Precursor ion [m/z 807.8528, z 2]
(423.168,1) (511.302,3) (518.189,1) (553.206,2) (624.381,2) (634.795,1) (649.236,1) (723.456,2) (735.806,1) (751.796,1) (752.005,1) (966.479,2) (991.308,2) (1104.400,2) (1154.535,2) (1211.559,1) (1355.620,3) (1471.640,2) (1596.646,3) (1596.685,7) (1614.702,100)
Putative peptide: SGDSGGGMY[Phospho]VINLHK (99%)
Modified residues: phosphorylation on Y9
Chemical formula: C65H104N19O25PS
Theoretical neutral mass: 1613.6909 Da
Precursor error: +0.1 ppm
Explained intensity: 87%
Cleavages seen: 9 of 14
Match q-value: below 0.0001
From protein: DNA-directed RNA polymerase III subunit RPC3 (POLR3C, Q9BUI4)
Location: 326-340
Neutral mass: 1613.691 Da
Residues whose order the peaks leave open: S1-D3, N12-K15
Assignments: y4 511.302; b7 518.189; y5 624.381; y11^2+ 634.795; b8 649.236; y6 723.456; y7 966.479; b10 991.308; b11 1104.400; y9 1154.535; y10 1211.559; y12 1355.620; p 1614.702

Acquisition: Organism: Homo sapiens. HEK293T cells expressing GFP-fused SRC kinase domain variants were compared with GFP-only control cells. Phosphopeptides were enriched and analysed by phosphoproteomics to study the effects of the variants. The enzyme used for digestion was trypsin.